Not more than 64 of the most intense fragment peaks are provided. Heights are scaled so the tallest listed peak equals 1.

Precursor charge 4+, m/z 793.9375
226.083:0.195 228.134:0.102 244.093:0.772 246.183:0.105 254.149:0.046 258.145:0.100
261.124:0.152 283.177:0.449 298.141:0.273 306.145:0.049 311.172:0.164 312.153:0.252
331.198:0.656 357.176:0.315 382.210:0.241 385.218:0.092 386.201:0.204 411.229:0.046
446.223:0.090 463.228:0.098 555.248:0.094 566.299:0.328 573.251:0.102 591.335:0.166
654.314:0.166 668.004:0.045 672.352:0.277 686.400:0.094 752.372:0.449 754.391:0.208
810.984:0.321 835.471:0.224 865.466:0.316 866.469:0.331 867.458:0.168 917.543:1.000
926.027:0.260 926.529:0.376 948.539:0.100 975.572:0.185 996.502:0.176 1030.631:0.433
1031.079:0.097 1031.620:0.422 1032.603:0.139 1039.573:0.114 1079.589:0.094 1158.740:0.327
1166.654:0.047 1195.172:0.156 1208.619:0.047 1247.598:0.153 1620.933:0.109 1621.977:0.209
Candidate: NELDTVLGPGVQVTEPDLHKLPYLQAVVK
Conf.: about even, 45%
Alternative assignments: NEIDTVLGPGVQVTEPDLHKLPYLQAVVK (about even, 45%)
Mass alone cannot separate the I and L versions.
Measured neutral mass: 3171.721 Da
Fragment ions under the best match:
mz,ion
246.183,y_2
917.543,y_8
1030.631,y_9
1158.740,y_10
1620.933,y_14
810.984,y_14^2
926.027,y_16^2
975.572,y_17^2
1039.573,y_18^2
244.093,b_2
357.176,b_3
573.251,b_5
996.502,b_10
1031.079,y_18-NH3^2
226.083,b_2-H2O
555.248,b_5-H2O
654.314,b_6-H2O
254.149,internal PGV
311.172,internal GPGV
382.210,internal PGVQ
463.228,internal PDLH
926.529,y_16^2 M+1

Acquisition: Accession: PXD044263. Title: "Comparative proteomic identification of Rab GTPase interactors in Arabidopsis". Origin (species): Arabidopsis thaliana. Recorded for this sample: strain: Col-0; material: roots; treatment: naphthyl acetic acid; dose: 5 µM; time: 3 days after treatment (17 days growth); medium: 0.3x Murashige and Skoog, 1% sucrose, liquid; extract: anti-GFP co-immunoprecipitation of crosslinked microsomes. The peptides come from proteins digested with trypsin. Measured on Q Exactive.